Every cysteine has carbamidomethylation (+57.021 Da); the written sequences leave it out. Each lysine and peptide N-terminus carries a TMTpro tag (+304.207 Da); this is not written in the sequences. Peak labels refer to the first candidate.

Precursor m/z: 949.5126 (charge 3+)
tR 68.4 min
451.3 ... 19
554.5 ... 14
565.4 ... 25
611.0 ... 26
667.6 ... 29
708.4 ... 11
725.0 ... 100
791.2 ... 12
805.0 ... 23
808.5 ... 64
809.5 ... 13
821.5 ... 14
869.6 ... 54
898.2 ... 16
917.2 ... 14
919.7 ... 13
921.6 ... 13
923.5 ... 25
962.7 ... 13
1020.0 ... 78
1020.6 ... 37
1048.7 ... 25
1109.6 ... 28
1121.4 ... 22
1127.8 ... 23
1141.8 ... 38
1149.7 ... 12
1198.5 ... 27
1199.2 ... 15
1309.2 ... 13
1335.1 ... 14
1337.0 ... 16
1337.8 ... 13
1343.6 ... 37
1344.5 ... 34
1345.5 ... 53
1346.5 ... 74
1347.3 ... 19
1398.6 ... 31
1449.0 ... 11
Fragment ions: 451.3 is y1+; 554.5 is b4++; 565.4 is y2+; 611.0 is b5++ or y8-H2O++; 667.6 is b6++; 725.0 is b7++; 805.0 is b8++ or y11-H2O++; 808.5 is y4+; 809.5 is y4+ iso1; 869.6 is b9++; 898.2 is b10++; 923.5 is y5+; 962.7 is b11++; 1020.0 is b12++; 1048.7 is b13++; 1109.6 is y7+; 1141.8 is b14++; 1198.5 is b15++; 1398.6 is y9+; 1449.0 is b7+
Rank 1: LKEQLLDCEGEDGWNK (confidence 99%)
Modifications: only the fixed ones | Formula: C106[13C]21H203N25[15N]6O39S | Share of listed intensity explained: 59%

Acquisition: The sample was obtained from Homo sapiens. Sample conditions: material: retina (macular punch inferior to fovea); mixed in multiplex: post-mortem interval 12 h and 18 h, 7 donors; fraction: high pH fraction 29% acetonitrile. Digested with trypsin. Recorded with CID fragmentation (instrument: Orbitrap Eclipse). Fragment tolerance: 0.5 m/z.